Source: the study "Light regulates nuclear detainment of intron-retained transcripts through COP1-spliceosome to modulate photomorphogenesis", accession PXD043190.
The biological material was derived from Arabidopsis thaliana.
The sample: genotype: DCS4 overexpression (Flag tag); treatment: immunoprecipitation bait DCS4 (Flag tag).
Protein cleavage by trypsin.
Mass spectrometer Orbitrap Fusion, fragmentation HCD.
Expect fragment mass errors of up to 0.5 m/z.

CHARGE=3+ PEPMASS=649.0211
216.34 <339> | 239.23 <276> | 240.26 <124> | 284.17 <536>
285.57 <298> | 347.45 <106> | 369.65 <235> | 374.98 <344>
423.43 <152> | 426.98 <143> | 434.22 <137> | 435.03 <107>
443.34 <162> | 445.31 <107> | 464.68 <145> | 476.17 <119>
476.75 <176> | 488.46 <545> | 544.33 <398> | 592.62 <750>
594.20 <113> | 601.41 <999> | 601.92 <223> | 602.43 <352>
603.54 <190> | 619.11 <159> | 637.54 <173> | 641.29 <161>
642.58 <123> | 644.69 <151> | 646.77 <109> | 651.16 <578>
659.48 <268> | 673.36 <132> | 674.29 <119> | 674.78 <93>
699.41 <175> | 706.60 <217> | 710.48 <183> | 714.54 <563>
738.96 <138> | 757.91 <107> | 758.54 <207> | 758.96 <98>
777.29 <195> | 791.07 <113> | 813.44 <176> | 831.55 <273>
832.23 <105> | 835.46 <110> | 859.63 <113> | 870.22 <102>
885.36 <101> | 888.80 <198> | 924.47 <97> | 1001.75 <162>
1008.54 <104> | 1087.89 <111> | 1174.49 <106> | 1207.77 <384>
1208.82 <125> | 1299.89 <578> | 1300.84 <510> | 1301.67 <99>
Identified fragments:
374.98	y3 +ISR
488.46	y4 +I
601.41	y5 +L
544.33	y9 2+
601.92	y10 2+ +D
1299.89	y11 +P
434.22	y11 3+
714.54	y12 2+ +K
757.91	y13 2+ +S
831.55	y14 2+ +F
592.62	y15 3+ +L
284.17	b3 +GLL
216.34	b4 2+ +F
1207.77	b11
1208.82	b11 M+1
1300.84	y11 M+1
Peptide: GLLFSKPDSDFHLIISR [almost certain, 99%]
Mods: none | Formula: C90H141N23O25 | Calculated mass: 1944.0469 Da | Precursor error: -2.8 ppm | Explained intensity: 47% | Bond coverage: 11 of 16 | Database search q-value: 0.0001 | Order taken from the database: G1-L2, S9-F11, I15-R17